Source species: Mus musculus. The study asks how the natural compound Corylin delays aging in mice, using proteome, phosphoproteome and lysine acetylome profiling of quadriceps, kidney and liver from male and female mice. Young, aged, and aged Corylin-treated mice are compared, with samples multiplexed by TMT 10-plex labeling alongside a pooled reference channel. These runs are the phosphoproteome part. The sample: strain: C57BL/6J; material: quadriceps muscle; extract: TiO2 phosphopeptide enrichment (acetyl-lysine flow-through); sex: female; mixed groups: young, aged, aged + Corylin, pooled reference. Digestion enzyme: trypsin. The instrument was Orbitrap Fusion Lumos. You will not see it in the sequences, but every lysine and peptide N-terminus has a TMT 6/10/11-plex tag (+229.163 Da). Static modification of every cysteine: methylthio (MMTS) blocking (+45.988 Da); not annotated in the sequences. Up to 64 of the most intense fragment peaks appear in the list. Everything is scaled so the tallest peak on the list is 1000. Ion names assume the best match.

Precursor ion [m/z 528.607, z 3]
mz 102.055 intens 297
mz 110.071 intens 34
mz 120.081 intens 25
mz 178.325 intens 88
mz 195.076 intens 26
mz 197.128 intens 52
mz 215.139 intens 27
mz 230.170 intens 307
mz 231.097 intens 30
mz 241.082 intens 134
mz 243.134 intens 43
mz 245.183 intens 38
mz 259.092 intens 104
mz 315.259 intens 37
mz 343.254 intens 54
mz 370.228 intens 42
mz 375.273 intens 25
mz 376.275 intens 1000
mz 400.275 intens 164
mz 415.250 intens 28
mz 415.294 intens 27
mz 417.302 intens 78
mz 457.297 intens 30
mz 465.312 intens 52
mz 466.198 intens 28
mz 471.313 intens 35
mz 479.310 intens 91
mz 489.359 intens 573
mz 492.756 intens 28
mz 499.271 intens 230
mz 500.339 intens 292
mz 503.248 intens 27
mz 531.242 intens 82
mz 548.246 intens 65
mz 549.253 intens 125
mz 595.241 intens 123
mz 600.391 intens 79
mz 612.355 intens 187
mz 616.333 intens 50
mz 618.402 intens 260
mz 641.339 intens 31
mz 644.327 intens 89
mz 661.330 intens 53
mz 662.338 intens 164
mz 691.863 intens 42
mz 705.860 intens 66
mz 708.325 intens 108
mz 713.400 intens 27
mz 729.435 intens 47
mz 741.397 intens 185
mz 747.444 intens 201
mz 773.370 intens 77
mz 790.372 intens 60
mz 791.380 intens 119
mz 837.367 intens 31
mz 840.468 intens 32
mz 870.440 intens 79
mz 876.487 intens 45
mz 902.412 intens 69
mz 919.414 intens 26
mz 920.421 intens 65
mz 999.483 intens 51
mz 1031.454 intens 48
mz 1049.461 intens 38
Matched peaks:
102.055  imm. E
230.170  intact tag
245.183  y2++
376.275  y1
466.198  b2
489.359  y2
595.241  b3
600.391  y3-H2O
618.402  y3
708.325  b4
729.435  y4-H2O
747.444  y4
837.367  b5
876.487  y5
Leading candidate: CSELEEELK (99%)
Modifications: only the fixed ones
Formula: C61[13C]8H116N12[15N]2O23S2
Calculated mass: 1582.7988 Da
Bonds covered: 7 of 8
Protein match: Tropomyosin alpha-3 chain (Tpm3, P21107)
Taxon: Mus musculus